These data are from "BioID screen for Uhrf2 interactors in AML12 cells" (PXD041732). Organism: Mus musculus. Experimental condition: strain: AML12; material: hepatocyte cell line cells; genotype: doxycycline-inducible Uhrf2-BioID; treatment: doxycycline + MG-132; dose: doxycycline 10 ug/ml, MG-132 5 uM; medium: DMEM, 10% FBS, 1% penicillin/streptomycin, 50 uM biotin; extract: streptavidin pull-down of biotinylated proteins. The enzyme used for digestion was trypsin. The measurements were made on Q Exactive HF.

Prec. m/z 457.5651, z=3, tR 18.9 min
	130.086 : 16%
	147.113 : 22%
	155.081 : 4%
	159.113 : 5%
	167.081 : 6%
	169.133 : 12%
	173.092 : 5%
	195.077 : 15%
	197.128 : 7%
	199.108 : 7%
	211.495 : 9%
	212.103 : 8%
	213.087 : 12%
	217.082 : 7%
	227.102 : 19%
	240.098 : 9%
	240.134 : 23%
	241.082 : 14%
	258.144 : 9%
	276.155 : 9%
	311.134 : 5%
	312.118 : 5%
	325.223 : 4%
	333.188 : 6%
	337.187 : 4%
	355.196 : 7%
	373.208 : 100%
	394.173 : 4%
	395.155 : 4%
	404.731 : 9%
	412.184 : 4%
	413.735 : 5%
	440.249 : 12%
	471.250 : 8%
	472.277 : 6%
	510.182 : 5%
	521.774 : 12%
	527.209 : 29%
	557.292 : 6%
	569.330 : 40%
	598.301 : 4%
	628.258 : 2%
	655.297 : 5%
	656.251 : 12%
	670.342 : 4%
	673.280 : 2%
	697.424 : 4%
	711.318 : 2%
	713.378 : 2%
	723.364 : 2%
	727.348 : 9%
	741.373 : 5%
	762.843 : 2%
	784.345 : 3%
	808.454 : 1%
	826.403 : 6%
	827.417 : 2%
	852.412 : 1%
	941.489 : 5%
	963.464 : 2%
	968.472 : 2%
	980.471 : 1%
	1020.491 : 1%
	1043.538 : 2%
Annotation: [(147.113, "y1"), (276.155, "y2"), (373.208, "y3"), (472.277, "y4"), (569.330, "y5"), (697.424, "y6"), (413.735, "y7++"), (941.489, "y8"), (471.250, "y8++"), (521.774, "y9++"), (557.292, "y10++"), (130.086, "y1-NH3"), (258.144, "y2-H2O"), (355.196, "y3-H2O"), (808.454, "y7-H2O"), (404.731, "y7-H2O++"), (240.098, "b2-H2O"), (241.082, "b2-NH3"), (311.134, "b3-H2O"), (312.118, "b3-NH3"), (412.184, "b4-H2O"), (527.209, "b5-H2O"), (656.251, "b6-H2O"), (784.345, "b7-H2O"), (980.471, "b9-H2O"), (155.081, "int(AT-H2O)"), (169.133, "int(PV-CO)"), (173.092, "int(AT)"), (197.128, "int(PV)"), (199.108, "int(PE-CO)"), (217.082, "int(TD)"), (227.102, "int(PE)"), (325.223, "int(KPV)")]
Candidate peptides:
  QEATDEKPVPEK, 99%
Molecular formula: C58H95N15O23; Calculated monoisotopic mass: 1369.6725 Da; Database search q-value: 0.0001; Neutral mass: 1369.673 Da; Residues the ladder does not order: Q1-E2